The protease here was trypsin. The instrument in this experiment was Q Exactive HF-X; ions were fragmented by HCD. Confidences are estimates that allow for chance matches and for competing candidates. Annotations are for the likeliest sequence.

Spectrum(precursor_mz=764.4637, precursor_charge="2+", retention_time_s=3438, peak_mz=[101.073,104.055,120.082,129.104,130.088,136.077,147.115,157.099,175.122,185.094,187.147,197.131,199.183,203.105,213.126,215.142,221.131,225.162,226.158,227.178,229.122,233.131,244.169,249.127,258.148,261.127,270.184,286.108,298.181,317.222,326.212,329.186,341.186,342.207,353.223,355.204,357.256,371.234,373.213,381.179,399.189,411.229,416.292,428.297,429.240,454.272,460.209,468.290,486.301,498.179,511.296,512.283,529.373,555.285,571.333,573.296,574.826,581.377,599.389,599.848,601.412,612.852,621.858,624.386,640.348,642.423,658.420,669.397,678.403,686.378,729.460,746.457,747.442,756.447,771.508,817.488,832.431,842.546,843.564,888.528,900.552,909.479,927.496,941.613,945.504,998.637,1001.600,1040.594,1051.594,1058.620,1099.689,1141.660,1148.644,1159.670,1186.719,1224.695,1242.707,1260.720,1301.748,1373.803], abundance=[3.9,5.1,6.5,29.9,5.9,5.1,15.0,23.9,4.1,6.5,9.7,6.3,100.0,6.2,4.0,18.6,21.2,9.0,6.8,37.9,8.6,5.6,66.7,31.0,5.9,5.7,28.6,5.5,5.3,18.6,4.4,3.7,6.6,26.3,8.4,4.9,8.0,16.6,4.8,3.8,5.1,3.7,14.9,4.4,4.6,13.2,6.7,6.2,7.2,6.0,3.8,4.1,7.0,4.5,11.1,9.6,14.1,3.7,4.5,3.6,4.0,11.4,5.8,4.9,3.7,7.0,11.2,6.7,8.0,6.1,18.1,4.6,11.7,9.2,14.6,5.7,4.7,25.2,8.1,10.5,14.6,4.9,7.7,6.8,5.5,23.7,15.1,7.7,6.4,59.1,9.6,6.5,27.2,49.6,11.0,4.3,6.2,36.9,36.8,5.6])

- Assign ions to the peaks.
  129.104  y1-H2O
130.088  y1-NH3
147.115  y1
199.183  a2
226.158  y2-H2O
227.178  b2
244.169  y2
258.148  TGV internal
342.207  b3
357.256  y3
373.213  SLTA internal
411.229  b4-H2O
428.297  y4
429.240  b4
512.283  b5-H2O
642.423  y6
686.378  b7
729.460  y7
842.546  y8
941.613  y9
998.637  y10
1099.689  y11
1186.719  y12
1301.748  y13

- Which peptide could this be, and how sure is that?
  IIDSTGVLSLTAIPK
Confidence: firm, 99%
Probably co-isolated: GVLTTGTEIEIVGLK (2+), giving b2 157.099, b3 270.184, y3 317.222, b4 371.234, y4 416.292, y6 658.420, y7 771.508, y8 900.552, y9 1001.600, y10 1058.620, y11 1159.670, y12 1260.720, y13 1373.803